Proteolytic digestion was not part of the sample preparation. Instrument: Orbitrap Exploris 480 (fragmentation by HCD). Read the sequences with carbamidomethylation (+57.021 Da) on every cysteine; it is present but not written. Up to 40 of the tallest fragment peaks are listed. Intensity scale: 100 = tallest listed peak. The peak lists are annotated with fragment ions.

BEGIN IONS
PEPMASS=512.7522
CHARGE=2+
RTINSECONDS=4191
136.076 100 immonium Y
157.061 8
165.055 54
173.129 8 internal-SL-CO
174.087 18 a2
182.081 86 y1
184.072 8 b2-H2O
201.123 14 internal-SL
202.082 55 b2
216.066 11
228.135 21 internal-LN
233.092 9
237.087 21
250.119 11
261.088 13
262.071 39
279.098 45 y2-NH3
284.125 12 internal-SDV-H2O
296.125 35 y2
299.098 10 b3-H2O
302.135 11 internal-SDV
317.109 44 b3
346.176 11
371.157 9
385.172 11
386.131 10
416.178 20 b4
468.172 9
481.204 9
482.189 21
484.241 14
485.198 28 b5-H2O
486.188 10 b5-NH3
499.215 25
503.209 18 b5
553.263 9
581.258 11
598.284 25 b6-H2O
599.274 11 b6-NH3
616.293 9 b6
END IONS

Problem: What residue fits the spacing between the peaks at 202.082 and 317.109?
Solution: The residue mass of aspartate (D) is 115.027, which matches the gap of 115.027.

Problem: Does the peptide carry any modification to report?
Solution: Negative.

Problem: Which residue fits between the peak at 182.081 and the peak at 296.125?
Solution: For a gap of 114.044, the match is asparagine (N), with residue mass 114.043.

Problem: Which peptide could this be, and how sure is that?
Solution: NSDVSLLNY (confidence 99%)

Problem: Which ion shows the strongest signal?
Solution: m/z 136.076, ion immonium Y, the immonium ion of tyrosine.

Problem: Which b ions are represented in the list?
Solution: b2, b3, b4, b5 and b6.

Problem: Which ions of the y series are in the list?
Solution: y1 and y2.